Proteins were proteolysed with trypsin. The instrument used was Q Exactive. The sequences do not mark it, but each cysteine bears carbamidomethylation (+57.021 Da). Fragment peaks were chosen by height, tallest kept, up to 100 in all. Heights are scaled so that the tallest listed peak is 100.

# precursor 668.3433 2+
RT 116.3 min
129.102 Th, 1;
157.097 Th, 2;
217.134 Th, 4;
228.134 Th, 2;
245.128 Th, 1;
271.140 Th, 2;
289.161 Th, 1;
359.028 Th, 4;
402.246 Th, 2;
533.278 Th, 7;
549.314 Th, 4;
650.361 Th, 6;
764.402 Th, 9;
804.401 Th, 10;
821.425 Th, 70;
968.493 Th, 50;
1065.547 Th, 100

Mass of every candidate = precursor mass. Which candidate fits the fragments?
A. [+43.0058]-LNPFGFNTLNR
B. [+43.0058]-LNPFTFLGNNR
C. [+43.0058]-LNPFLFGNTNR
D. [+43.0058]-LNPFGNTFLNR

D, namely [+43.0058]-LNPFGNTFLNR. The counts of b and y ions that match are 9 for A, 7 for B, 7 for C and 11 for D.

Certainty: 90%
Peak identities:
129.102 a1
157.097 b1
217.134 int. PF-CO
228.134 int. LN
245.128 int. PF
271.140 b2
289.161 y2
402.246 y3
533.278 y9 2+
549.314 y4
650.361 y5
764.402 y6
804.401 y7-NH3
821.425 y7
968.493 y8
1065.547 y9